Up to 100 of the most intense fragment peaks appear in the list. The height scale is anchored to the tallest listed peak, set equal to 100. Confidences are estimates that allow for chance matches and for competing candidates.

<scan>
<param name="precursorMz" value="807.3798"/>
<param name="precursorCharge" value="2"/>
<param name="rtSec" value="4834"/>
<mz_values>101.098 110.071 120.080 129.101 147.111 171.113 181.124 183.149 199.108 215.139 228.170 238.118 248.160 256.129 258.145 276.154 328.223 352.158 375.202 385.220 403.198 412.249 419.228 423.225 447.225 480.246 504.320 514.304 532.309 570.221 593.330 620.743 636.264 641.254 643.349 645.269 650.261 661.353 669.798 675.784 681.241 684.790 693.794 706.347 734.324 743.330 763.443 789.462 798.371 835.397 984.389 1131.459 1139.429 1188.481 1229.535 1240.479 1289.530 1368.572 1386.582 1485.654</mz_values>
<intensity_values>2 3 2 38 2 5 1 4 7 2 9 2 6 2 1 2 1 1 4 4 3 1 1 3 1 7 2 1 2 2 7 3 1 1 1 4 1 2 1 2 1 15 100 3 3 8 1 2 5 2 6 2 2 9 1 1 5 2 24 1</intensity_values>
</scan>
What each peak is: imm. H = 110.071, imm. F = 120.080, y1-H2O+ = 129.101, y1+ = 147.111, internal-PT-CO = 171.113, internal-PT = 199.108, b2+ = 228.170, internal-PTG-H2O = 238.118, y2+ = 248.160, internal-PTG = 256.129, y3+ = 385.220, internal-PTGF = 403.198, y11-H2O++ = 636.264, y11++ = 645.269, internal-PTGFC(+45.99)E = 681.241, y12-H2O++ = 684.790, y12++ = 693.794, y6+ = 706.347, b13++ = 734.324, y13++ = 743.330, parent-H2O++ = 798.371, y7+ = 835.397, y8+ = 984.389, y9+ = 1131.459, y10+ = 1188.481, b11+ = 1229.535, y11+ = 1289.530, y12-H2O+ = 1368.572, y12+ = 1386.582, y13+ = 1485.654
Candidates: {"KVPTGFC(+45.99)ESSFHTK": "confident"}
Mods: methylthio (MMTS) blocking on C7 | Calculated monoisotopic mass: 1612.7378 Da | Matched intensity: 81% | Cleavages seen: 11 of 13 | Precursor neutral mass: 1612.745 Da

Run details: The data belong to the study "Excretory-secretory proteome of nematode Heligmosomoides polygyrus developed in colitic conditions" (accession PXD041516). The sample material stems from Heligmosomoides polygyrus bakeri. Proteolytic enzyme: trypsin. What were the spectra measured on? LTQ Orbitrap Elite.